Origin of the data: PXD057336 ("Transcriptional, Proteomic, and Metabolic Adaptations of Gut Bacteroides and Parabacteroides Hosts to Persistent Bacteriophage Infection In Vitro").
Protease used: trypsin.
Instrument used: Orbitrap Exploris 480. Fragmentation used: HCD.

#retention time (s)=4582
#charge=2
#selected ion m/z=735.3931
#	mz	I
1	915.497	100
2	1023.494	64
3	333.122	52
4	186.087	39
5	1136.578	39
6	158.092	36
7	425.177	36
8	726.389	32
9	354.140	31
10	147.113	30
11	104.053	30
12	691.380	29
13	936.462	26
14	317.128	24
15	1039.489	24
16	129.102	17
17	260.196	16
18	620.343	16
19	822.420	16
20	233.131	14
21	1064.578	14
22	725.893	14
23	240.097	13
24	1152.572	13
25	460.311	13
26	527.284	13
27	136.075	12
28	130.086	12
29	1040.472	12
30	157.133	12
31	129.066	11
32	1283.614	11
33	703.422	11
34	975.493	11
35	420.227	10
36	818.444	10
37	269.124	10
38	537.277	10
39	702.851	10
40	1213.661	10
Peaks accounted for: 129.102 y1-H2O+ | 130.086 y1-NH3+ | 147.113 y1+ | 240.097 b2-NH3+ | 260.196 y2+ | 354.140 b3-NH3+ | 420.227 y3+ | 425.177 b4-NH3+ | 537.277 b5-H2O+ | 703.422 y6+ | 726.389 precursor-H2O++ | 818.444 y7+ | 915.497 y8+ | 1213.661 y11+
Rank 1: QQNALPN[Deamidated]GLIC[Carbamidomethyl]LK (98%)
Modified residues: deamidation on N7 and carbamidomethylation on C11 | Calculated mass: 1468.7708 Da | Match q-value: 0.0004 | Neutral mass: 1468.772 Da | Order not fixed by the main ion series: N3-L5, G8-I10